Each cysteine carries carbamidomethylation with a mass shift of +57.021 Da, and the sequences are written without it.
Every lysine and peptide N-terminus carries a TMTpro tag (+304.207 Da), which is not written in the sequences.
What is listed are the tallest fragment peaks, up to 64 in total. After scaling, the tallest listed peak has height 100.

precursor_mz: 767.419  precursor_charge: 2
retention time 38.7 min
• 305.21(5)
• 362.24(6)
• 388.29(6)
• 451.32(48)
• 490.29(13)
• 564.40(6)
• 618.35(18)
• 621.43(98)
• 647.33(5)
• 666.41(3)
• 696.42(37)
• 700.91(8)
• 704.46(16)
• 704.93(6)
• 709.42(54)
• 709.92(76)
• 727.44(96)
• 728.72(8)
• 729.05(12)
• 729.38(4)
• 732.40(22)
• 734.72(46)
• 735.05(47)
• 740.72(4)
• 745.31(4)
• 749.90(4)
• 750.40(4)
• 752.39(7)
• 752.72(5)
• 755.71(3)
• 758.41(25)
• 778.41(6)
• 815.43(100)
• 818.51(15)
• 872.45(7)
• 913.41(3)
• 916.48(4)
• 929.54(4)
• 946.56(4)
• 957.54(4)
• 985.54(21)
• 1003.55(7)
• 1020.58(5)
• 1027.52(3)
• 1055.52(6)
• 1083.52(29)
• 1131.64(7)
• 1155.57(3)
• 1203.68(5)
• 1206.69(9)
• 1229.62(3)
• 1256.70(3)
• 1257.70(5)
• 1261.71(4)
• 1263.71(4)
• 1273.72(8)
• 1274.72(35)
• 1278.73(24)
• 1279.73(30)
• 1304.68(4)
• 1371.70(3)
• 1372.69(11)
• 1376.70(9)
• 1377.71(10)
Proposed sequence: GQQNT(+79.97)GLK 0.99
Chemical formula: C50[13C]14H111N14[15N]4O22P
Share of listed intensity explained: 41%
Organism: Plasmodium falciparum
Observed mass: 1532.823 Da
Order not shown by the fragments: none
Fragment matches: y1 = 451.32 | y2 = 564.40 | y3 = 621.43 | y5 = 916.48 | b1 = 362.24 | b2 = 490.29 | b3 = 618.35 | b4 = 732.40 | b5 = 913.41 | b7 = 1083.52 | y4-H3PO4 = 704.46 | y5-H3PO4 = 818.51 | y6-H3PO4 = 946.56 | y6-NH3 = 1027.52 | y7-NH3 = 1155.57 | b5-H3PO4 = 815.43 | b6-H3PO4 = 872.45 | b7-H3PO4 = 985.54 | a7 = 1055.52 | p-H2O^2 = 758.41 | tag ion = 305.21

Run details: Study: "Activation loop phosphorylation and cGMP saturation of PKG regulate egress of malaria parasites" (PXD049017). The sample was sourced from Plasmodium falciparum 3D7. Saponin-lysed schizonts, urea extraction, LysC/trypsin digestion, TMTpro 18-plex labelling, SMOAC (TiO2 and Fe-NTA) phosphopeptide enrichment, high-pH reversed-phase fractionation; nanoLC on 50 cm EASY-Spray column, Orbitrap DDA with HCD MS2 and SPS MS3. Proteins were cut into peptides with trypsin. Fragment spectra were generated by CID and measured on Orbitrap Eclipse.